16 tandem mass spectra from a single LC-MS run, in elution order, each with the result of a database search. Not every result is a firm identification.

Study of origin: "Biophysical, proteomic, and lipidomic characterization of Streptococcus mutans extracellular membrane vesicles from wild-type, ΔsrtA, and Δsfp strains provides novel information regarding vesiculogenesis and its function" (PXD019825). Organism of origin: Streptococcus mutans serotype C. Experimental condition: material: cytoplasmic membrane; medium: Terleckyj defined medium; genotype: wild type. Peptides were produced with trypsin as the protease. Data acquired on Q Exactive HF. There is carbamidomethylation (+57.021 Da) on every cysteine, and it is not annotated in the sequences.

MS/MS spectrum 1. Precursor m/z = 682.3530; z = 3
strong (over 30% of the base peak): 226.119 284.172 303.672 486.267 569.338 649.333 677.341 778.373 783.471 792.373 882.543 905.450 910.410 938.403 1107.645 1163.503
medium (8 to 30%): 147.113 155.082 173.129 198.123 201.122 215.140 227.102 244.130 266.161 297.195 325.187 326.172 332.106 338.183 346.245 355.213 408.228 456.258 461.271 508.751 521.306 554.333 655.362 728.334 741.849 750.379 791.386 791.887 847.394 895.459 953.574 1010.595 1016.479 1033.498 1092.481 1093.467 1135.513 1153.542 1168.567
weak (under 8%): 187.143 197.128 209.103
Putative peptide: SREIYECPGAVTLLTAHK
Confidence in the match: 0.99
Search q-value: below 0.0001; Neutral mass: 2044.037 Da
Peak annotations: {"y1": 147.113, "y2": 284.172, "y3": 355.213, "y4": 456.258, "y5": 569.338, "y7": 783.471, "y8": 882.543, "y9": 953.574, "y10": 1010.595, "y11": 1107.645, "y11^2+": 554.333, "b4": 486.267, "b5": 649.333, "b6": 778.373, "b7": 938.403, "b9": 1092.481, "b10": 1163.503, "y2-H2O": 266.161, "y3-NH3": 338.183, "a6": 750.379, "a7": 910.410, "a10": 1135.513, "PG internal": 155.082, "VT-CO internal": 173.129, "TL-CO internal": 187.143, "TL-H2O internal": 197.128, "VT internal": 201.122, "AH internal": 209.103, "TL internal": 215.140, "PGA internal": 226.119, "PGAV internal": 325.187}

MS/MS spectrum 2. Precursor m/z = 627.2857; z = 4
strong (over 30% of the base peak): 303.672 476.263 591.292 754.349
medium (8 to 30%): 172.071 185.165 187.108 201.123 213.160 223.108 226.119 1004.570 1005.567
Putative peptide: SVGNVM(+15.99)GNFHPHGDSSIYDAMVR
Confidence in the match: 0.60
Neutral mass: 2505.114 Da
Peak annotations: {"y4": 476.263, "y5": 591.292, "y6": 754.349, "b2": 187.108, "b3-H2O": 226.119, "GN internal": 172.071, "SI internal": 201.123}

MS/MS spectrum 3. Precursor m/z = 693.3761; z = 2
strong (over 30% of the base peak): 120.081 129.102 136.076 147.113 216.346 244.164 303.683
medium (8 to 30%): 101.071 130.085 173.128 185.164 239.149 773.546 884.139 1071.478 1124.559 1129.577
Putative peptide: QKYFEYIGIPK
Confidence in the match: 0.90
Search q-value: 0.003; Neutral mass: 1384.738 Da
Peak annotations: {"y1": 147.113, "y2": 244.164, "y9": 1129.577, "y1-H2O": 129.102, "y1-NH3": 130.085, "b2-H2O": 239.149, "b9-H2O": 1124.559, "a1": 101.071, "imm(F)": 120.081, "imm(Y)": 136.076}

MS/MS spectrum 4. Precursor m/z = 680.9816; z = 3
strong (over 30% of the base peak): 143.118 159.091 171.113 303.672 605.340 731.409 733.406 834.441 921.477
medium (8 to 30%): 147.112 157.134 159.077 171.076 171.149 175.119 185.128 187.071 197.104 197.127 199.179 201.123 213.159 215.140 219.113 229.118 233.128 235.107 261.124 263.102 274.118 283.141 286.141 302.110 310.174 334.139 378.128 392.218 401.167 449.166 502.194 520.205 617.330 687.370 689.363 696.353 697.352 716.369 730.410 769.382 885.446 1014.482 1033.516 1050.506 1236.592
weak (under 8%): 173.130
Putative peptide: AVDDFAADWESTQGRPYI
Confidence in the match: 0.99
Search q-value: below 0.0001; Neutral mass: 2039.923 Da
Peak annotations: {"y3": 392.218, "y5": 605.340, "y6": 733.406, "y7": 834.441, "y8": 921.477, "y9": 1050.506, "y10": 1236.592, "b2": 171.113, "b3": 286.141, "b4": 401.167, "y6-NH3": 716.369, "a2": 143.118, "AD-CO internal": 159.077, "AD internal": 187.071, "FA internal": 219.113, "PY-CO internal": 233.128, "DF-CO internal": 235.107, "PY internal": 261.124, "DF internal": 263.102, "DFA internal": 334.139, "DDF internal": 378.128, "DDFA internal": 449.166, "ADWE internal": 502.194, "imm(W)": 159.091}

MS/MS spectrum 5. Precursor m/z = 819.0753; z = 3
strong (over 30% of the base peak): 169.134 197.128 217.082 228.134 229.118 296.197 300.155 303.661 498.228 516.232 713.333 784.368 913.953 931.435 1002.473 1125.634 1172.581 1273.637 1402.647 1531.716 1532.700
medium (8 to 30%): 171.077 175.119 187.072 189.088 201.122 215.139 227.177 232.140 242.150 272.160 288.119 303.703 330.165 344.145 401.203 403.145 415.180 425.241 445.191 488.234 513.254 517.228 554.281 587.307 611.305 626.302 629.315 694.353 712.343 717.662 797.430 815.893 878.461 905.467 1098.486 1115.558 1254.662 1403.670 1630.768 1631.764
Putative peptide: TDIDALPVVEETGLAFASQHEGR
Confidence in the match: 0.99
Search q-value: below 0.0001; Neutral mass: 2454.204 Da
Peak annotations: {"y1": 175.119, "y2": 232.140, "y5": 626.302, "y6": 713.333, "y7": 784.368, "y8": 931.435, "y9": 1002.473, "y10": 1115.558, "y11": 1172.581, "y12": 1273.637, "y14": 1531.716, "y15": 1630.768, "y15^2+": 815.893, "y17^2+": 913.953, "b2": 217.082, "b3": 330.165, "b4": 445.191, "b5": 516.232, "b6": 629.315, "b6-H2O": 611.305, "a2": 189.088, "a5": 488.234, "PV-CO internal": 169.134, "DA internal": 187.072, "PV internal": 197.128, "DI-CO internal": 201.122, "DI internal": 229.118, "GLA internal": 242.150, "TGL internal": 272.160, "ETG internal": 288.119, "PVV internal": 296.197, "IDA internal": 300.155, "DID internal": 344.145, "ETGL internal": 401.203, "DIDA internal": 415.180, "PVVE internal": 425.241, "PVVEE internal": 554.281, "y15 iso1": 1631.764}

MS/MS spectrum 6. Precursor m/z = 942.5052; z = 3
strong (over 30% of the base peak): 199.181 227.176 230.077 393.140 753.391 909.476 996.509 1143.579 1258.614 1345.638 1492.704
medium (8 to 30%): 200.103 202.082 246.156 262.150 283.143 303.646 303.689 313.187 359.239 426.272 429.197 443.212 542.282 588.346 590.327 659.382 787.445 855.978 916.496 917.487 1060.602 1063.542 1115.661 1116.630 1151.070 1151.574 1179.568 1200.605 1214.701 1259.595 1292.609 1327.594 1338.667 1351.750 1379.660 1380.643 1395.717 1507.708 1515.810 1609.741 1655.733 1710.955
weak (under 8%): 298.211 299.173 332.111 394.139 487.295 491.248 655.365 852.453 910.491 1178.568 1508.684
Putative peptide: ILAQVTDDMQPVYHVAQGISQSALIK
Confidence in the match: 0.90
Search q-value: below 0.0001; Neutral mass: 2824.494 Da
Peak annotations: {"y11": 1115.661, "y12": 1214.701, "y13": 1351.750, "y16": 1710.955, "y16^2+": 855.978, "y21^2+": 1151.070, "y22^2+": 1200.605, "b2": 227.176, "b3": 298.211, "b4": 426.272, "a2": 199.181, "y21^2+ iso1": 1151.574}

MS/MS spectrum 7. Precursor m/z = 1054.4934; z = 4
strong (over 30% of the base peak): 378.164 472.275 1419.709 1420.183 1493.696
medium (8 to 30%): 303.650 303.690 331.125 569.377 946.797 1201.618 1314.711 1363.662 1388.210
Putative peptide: TEFLYMDSQDFPTEDEQYEAYKAVLEGM(+15.99)NGKPVVVR
Confidence in the match: 0.60
Neutral mass: 4213.944 Da
Peak annotations: {"y5": 569.377, "y11": 1201.618, "y12": 1314.711, "y25^2+": 1419.709, "y25^3+": 946.797, "b3": 378.164, "DSQ internal": 331.125}

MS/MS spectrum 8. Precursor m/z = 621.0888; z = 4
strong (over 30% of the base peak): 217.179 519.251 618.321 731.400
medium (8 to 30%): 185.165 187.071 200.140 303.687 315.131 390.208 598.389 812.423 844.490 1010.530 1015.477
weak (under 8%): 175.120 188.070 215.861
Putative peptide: GEQLEAAINALKNGEVLLVENTR
Confidence in the match: 0.90
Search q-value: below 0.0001; Neutral mass: 2480.326 Da
Peak annotations: {"y1": 175.120, "y3": 390.208, "y4": 519.251, "y5": 618.321, "y6": 731.400, "y7": 844.490, "b2": 187.071, "b3": 315.131, "b8": 812.423}

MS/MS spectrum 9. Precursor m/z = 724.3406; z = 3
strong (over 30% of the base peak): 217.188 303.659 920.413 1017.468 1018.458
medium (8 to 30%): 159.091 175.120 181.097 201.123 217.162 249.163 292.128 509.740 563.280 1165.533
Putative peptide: YQWDLTSIFPNDQTWEK
Confidence in the match: 0.90
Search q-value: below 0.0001; Neutral mass: 2170.000 Da
Peak annotations: {"y4": 563.280, "y7": 920.413, "y8": 1017.468, "b2": 292.128, "SI internal": 201.123, "imm(W)": 159.091}

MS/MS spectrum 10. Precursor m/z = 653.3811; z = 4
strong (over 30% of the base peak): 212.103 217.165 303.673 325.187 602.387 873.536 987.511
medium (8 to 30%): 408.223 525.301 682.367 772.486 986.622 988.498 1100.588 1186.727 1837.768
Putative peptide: FANIHVTFGIPNLTVLTAVVDKIK
Confidence in the match: 0.90
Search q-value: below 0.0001; Neutral mass: 2609.495 Da
Peak annotations: {"y5": 602.387, "y7": 772.486, "y8": 873.536, "y9": 986.622, "y11": 1186.727, "b6": 682.367, "b9": 987.511, "b10": 1100.588, "PN internal": 212.103, "IPN internal": 325.187, "PNLTV internal": 525.301}

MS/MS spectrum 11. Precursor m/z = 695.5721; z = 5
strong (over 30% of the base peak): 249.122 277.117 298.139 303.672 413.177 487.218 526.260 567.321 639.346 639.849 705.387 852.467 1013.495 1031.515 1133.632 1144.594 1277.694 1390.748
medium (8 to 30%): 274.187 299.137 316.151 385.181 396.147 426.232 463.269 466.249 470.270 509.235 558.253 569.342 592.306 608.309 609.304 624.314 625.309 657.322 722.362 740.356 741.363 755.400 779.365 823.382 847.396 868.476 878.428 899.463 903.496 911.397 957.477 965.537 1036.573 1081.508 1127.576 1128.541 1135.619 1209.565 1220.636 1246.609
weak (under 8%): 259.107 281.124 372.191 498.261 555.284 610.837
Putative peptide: EFIDAVKNNIPSNNLVDTVIGSPALFLEGMKK
Confidence in the match: 0.90
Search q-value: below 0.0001; Neutral mass: 3472.824 Da
Peak annotations: {"y4": 463.269, "y5": 592.306, "y6": 705.387, "y7": 852.467, "y8": 965.537, "y9": 1036.573, "y10": 1133.632, "y10^2+": 567.321, "y11^2+": 610.837, "y12": 1277.694, "y12^2+": 639.346, "y13": 1390.748, "b2": 277.117, "b9": 1031.515, "b10": 1144.594, "b21^2+": 1127.576, "b2-H2O": 259.107, "b3-H2O": 372.191, "b4-H2O": 487.218, "b5-H2O": 558.253, "b6-H2O": 657.322, "b8-H2O": 899.463, "b9-H2O": 1013.495, "b24-NH3^2+": 1246.609, "a2": 249.122, "VDT-H2O internal": 298.139, "VDT internal": 316.151, "PSNN internal": 413.177, "KNNI internal": 470.270, "PSNNL internal": 526.260, "y12^2+ iso1": 639.849}

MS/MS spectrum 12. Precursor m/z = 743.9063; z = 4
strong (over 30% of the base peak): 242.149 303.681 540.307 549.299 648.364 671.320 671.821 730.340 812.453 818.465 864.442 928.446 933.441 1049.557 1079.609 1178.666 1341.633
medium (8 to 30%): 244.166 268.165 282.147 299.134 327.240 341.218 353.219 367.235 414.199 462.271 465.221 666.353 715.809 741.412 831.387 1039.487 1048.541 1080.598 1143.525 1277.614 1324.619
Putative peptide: VAGSIEIAAPLGVLAGIVPTTNPTSTTM(+15.99)FK
Confidence in the match: 0.90
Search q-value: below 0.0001; Neutral mass: 2971.596 Da
Peak annotations: {"y6": 730.340, "y7": 831.387, "y8": 928.446, "y10": 1143.525, "y12": 1341.633, "y12^2+": 671.320, "b8": 741.412, "b9": 812.453, "b12": 1079.609, "b13": 1178.666, "y8-CH4SO": 864.442, "y12-NH3": 1324.619, "LAG internal": 242.149, "PLG internal": 268.165, "GVLA internal": 341.218, "IAAP internal": 353.219, "PLGV internal": 367.235, "PTTN internal": 414.199, "y12^2+ iso1": 671.821}

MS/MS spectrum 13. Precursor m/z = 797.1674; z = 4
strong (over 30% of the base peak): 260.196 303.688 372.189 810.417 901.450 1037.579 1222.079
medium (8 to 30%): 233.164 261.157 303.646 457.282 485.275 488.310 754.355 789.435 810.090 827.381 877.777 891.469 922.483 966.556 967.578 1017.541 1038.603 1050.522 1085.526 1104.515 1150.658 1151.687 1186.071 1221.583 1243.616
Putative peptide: (-17.03)-QIFLASDPDREGEAISWHLAHILDLDLK
Confidence in the match: 0.90
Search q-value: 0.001; Neutral mass: 3184.640 Da
Peak annotations: {"y2": 260.196, "y4": 488.310, "y8": 966.556, "y21^3+": 810.090, "b3": 372.189, "b4": 485.275, "a4": 457.282, "y21^3+ iso1": 810.417}

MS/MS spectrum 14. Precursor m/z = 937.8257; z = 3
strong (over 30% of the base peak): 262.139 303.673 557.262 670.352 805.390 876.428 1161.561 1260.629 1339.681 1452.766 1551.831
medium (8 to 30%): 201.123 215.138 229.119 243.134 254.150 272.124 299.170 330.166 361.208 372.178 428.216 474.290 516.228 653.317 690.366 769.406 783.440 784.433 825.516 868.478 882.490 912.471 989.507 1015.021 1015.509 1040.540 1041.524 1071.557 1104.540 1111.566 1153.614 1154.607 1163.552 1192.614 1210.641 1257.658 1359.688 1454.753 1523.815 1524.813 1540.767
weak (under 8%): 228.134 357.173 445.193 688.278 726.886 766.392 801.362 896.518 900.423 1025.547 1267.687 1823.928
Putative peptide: ANLEEILGDRVELVVGDIADSELVDK
Confidence in the match: 0.99
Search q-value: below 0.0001; Neutral mass: 2810.455 Da
Peak annotations: {"y2": 262.139, "y3": 361.208, "y4": 474.290, "y6": 690.366, "y7": 805.390, "y8": 876.428, "y9": 989.507, "y10": 1104.540, "y11": 1161.561, "y12": 1260.629, "y13": 1359.688, "y19^2+": 1015.021, "y20^2+": 1071.557, "y22^2+": 1192.614, "b3": 299.170, "b4": 428.216, "b5": 557.262, "b10": 1111.566, "b11": 1210.641, "b12": 1339.681, "b13": 1452.766, "b13^2+": 726.886, "b14": 1551.831, "b6-NH3": 653.317, "b7-NH3": 766.392, "VE-CO internal": 201.123, "LE-CO internal": 215.138, "NL internal": 228.134, "VE internal": 229.119, "LE internal": 243.134, "VGD internal": 272.124, "SEL internal": 330.166, "NLE internal": 357.173, "LEE internal": 372.178, "DSEL internal": 445.193}

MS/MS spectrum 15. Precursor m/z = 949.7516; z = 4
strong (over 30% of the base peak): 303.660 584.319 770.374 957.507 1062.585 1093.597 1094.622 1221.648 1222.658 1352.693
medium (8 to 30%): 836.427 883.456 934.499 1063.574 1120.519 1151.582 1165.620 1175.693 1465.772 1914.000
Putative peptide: LLTVDLHAAQIQGFFDIPVDHLMGAPLIADYFVR
Confidence in the match: 0.90
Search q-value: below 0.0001; Neutral mass: 3794.977 Da
Peak annotations: {"y4": 584.319, "y6": 770.374, "y7": 883.456, "y9": 1093.597, "y11": 1221.648, "y12": 1352.693, "y13": 1465.772, "y17": 1914.000, "y17^2+": 957.507, "b10": 1062.585, "b11": 1175.693, "b22^2+": 1222.658}

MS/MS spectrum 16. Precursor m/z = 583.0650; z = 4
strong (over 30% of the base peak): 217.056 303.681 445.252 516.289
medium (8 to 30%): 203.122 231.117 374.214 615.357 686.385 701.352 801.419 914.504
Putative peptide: MVIIEDLISTGGSVLDAVAAAQR
Confidence in the match: 0.90
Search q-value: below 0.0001; Neutral mass: 2328.231 Da
Peak annotations: {"y3": 374.214, "y4": 445.252, "y5": 516.289, "y6": 615.357, "y8": 801.419, "y9": 914.504, "b2": 231.117, "b6": 701.352, "a2": 203.122}